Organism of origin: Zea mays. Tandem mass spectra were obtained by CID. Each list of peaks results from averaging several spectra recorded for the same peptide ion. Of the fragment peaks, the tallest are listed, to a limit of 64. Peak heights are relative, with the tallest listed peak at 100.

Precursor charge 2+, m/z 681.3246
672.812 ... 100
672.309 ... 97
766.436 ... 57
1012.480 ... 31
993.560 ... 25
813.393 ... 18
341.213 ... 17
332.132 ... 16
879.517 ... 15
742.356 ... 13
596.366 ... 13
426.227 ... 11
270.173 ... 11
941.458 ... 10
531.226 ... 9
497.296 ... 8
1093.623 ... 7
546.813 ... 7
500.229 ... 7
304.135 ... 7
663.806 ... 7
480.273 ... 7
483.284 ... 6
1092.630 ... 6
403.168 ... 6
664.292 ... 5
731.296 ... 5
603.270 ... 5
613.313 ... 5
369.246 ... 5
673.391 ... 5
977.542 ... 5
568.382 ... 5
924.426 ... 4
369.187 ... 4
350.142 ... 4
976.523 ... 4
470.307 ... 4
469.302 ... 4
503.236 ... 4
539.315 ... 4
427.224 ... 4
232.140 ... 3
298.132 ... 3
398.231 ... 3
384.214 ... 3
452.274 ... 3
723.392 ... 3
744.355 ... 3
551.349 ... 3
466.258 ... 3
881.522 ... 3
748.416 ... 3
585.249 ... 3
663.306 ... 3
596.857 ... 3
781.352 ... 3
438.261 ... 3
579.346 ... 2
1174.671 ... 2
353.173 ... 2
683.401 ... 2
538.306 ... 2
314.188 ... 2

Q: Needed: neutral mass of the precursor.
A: Taking the proton mass 1.00728 off the m/z and then multiplying by 2 gives 1360.635 Da.

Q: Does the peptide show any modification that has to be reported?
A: Yes: oxidation on W1.

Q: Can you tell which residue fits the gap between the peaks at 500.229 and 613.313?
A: The two peaks differ by 113.084; this matches leucine or isoleucine (L/I), residue mass 113.084.

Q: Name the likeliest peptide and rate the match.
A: W[Oxidation]FAQAELMHGR
Assignment confidence: very high
Other possibilities: -

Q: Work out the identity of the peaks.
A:
| m/z | ion |
|---|---|
| 232.140 | y2 |
| 332.132 | b2-H2O |
| 350.142 | b2 |
| 369.187 | y3 |
| 403.168 | b3-H2O |
| 500.229 | y4 |
| 531.226 | b4-H2O |
| 585.249 | b10-H2O++ |
| 613.313 | y5 |
| 672.309 | precursor-H2O++ |
| 672.812 | precursor-NH3++ |
| 731.296 | b6-H2O |
| 742.356 | y6 |
| 813.393 | y7 |
| 924.426 | y8-NH3 |
| 941.458 | y8 |
| 1012.480 | y9 |

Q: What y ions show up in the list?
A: y2, y3, y4, y5, y6, y7, y8 and y9.

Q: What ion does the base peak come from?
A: The peak at m/z 672.812 is precursor-NH3++: the whole peptide after loss of ammonia.

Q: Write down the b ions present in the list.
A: b2.